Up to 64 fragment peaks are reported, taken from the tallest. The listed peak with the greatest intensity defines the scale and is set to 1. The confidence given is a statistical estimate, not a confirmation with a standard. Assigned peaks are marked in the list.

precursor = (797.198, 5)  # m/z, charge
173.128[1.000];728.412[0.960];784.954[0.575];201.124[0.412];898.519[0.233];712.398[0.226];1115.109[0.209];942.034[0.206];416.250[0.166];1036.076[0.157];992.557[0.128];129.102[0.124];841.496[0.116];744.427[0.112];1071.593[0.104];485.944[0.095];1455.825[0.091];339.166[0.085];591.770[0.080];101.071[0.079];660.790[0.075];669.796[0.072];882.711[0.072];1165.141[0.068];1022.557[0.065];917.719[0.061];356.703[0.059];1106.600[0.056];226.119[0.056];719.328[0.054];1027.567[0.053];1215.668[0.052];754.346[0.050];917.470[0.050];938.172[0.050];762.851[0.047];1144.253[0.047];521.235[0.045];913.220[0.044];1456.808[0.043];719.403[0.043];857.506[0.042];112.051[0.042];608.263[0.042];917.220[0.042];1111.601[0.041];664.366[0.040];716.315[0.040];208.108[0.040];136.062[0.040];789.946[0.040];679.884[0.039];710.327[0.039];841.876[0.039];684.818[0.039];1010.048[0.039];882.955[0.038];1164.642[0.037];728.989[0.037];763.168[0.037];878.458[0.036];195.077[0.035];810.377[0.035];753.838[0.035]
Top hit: unknown
Neutral mass: 3980.954 Da

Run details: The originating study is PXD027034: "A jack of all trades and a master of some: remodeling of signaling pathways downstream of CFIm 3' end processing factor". Sample: Homo sapiens. Experimental condition: material: cultured cells (cell line). Tandem mass spectra were obtained on Q Exactive HF.